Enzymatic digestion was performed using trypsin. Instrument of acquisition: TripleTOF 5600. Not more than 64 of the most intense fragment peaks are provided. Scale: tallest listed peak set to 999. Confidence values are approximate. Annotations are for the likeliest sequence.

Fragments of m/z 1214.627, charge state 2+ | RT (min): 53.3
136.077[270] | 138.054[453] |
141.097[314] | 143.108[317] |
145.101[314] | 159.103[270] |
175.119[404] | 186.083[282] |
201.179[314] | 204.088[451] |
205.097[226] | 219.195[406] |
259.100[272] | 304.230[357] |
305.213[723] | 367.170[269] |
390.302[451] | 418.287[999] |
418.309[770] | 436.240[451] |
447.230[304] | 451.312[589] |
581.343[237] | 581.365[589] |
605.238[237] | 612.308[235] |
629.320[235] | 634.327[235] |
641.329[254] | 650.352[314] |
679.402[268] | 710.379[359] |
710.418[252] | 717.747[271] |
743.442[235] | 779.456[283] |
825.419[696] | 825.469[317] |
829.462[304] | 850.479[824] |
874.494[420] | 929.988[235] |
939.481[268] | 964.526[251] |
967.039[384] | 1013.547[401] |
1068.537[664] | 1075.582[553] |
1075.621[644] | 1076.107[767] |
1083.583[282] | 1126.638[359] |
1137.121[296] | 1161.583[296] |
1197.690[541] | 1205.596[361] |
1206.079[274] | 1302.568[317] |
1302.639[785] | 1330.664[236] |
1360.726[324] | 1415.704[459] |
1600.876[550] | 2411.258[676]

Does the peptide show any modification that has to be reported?
Yes. On the peptide: an iTRAQ 8-plex tag on the N-terminus.

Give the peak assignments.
{"175.119": "y(1)", "650.352": "y(5)", "850.479": "y(7)", "1013.547": "y(8)", "1126.638": "y(9)", "1360.726": "y(11)", "581.365": "b(2)", "825.419": "b(4)", "939.481": "b(5)", "1302.639": "b(8)", "1415.704": "b(9)", "390.302": "a(1)", "1205.596": "precursor-H2O^2", "136.077": "immonium Y", "305.213": "tag ion"}

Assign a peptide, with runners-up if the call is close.
* [+304.2054]-LYEDNEYALYTVTLFNR	99%

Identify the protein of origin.
V-type proton ATPase subunit C (Ahy_B06g084560, A0A444YS81), residues 224 to 240 (other genes whose proteins hold it: 1).

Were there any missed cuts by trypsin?
Missed sites: 0.